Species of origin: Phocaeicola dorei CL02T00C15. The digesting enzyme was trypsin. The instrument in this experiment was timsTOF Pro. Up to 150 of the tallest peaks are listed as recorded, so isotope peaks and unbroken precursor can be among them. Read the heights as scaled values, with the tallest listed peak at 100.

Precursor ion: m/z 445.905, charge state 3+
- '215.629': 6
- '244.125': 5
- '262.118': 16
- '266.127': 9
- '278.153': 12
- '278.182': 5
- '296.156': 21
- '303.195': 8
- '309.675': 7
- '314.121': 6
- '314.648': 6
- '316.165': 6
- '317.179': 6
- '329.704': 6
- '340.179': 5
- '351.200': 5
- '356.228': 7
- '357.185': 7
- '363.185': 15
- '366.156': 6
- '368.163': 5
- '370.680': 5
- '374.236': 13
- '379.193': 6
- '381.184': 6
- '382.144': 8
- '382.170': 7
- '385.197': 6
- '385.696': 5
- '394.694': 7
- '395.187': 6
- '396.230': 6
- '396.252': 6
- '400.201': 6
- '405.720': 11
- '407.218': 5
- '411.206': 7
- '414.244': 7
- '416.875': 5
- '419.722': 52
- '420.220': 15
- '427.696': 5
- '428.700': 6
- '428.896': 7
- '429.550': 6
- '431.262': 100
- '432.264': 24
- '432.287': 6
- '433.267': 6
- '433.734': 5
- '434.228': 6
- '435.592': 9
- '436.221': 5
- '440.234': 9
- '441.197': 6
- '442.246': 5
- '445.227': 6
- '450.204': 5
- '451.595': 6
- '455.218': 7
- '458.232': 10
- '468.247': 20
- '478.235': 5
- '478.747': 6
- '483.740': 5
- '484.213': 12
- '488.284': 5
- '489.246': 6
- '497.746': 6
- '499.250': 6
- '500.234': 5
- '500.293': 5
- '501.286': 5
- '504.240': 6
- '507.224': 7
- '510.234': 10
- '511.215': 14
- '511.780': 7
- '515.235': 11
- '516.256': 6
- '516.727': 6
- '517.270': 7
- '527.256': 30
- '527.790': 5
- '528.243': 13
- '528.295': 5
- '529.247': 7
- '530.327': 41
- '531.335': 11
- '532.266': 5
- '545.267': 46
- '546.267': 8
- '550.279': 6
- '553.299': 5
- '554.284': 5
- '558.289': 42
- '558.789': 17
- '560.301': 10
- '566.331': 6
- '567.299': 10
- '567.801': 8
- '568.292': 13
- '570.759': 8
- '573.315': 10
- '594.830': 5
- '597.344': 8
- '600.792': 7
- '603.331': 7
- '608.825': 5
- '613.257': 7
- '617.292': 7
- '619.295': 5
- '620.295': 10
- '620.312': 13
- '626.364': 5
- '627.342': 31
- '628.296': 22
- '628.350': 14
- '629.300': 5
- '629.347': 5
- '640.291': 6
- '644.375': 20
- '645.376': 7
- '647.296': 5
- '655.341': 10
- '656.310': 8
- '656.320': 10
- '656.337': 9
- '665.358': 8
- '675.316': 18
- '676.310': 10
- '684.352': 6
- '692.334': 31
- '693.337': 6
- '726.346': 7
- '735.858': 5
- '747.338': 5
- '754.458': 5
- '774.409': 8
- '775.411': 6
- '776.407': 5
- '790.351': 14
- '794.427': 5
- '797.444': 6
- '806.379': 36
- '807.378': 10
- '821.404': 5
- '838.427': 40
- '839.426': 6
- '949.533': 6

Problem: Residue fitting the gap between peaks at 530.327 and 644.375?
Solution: Gap of 114.048 observed, consistent with residue mass 114.043 for asparagine (N).

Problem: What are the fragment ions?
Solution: 356.228 -> y4-H2O; 357.185 -> b3; 374.236 -> y4; 394.694 -> b7-H2O^2; 395.187 -> b7-NH3^2; 396.230 -> y8^2; 431.262 -> y5; 432.264 -> y5 iso1; 433.267 -> y5 iso2; 440.234 -> precursor-NH3^3; 458.232 -> b4; 517.270 -> a5; 527.256 -> b5-H2O; 528.243 -> b5-NH3; 529.247 -> b5-NH3 iso1; 530.327 -> y6; 531.335 -> y6 iso1; 545.267 -> b5; 546.267 -> b5 iso1; 627.342 -> y7-NH3; 628.350 -> y7-NH3 iso1; 644.375 -> y7; 645.376 -> y7 iso1; 675.316 -> b6-NH3; 692.334 -> b6; 693.337 -> b6 iso1; 774.409 -> y8-NH3; 775.411 -> y8-NH3 iso1; 776.407 -> y8-NH3 iso2; 806.379 -> b7; 807.378 -> b7 iso1

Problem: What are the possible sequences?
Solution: KNNTSFNVGAGVK (prob. 0.99)

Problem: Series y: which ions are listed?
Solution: y4, y5, y6, y7 and y8.

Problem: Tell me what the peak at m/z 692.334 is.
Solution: Peak m/z 692.334 -> b6: the first 6 residues (KNNTSF), charge 1+.

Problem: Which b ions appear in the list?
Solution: b3, b4, b5, b6 and b7.